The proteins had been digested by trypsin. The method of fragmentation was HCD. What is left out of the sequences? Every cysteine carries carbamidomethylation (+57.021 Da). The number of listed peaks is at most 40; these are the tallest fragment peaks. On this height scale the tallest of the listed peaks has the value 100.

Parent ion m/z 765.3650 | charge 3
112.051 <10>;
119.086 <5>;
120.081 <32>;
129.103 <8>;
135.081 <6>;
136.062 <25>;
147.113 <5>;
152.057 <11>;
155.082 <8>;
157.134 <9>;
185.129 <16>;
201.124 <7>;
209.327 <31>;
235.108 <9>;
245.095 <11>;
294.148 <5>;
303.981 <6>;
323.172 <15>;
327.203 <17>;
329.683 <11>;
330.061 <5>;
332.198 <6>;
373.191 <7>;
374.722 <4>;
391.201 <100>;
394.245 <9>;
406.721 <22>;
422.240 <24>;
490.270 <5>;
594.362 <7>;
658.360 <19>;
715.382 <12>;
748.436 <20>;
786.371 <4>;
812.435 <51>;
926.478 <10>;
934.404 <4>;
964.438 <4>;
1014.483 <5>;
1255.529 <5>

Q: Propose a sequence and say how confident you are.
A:
1. LAFSTADSGGGM(ox)SGLNPGPAVPM(ox)K | confident, 99%

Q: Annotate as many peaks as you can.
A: 120.081 (imm F), 129.103 (y1-H2O), 147.113 (y1), 155.082 (internal PG), 157.134 (a2), 185.129 (b2), 235.108 (internal FS), 245.095 (internal PM(ox)), 294.148 (y2), 323.172 (internal PGPA), 327.203 (y3-CH4SO), 329.683 (y6²⁺), 332.198 (b3), 373.191 (y3-H2O), 374.722 (y8-CH4SO²⁺), 391.201 (y3), 406.721 (y8²⁺), 422.240 (internal PGPAV), 490.270 (y4), 594.362 (y6-CH4SO), 658.360 (y6), 715.382 (y7), 748.436 (y8-CH4SO), 786.371 (y17-NH3²⁺), 812.435 (y8), 926.478 (y9), 964.438 (b11), 1255.529 (b14)

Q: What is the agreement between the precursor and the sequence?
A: Expected m/z 765.3646; deviation +0.6 ppm.

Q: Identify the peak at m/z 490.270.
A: Assignment for m/z 490.270: y4, i.e. the last 4 residues (VPMK), charge 1+.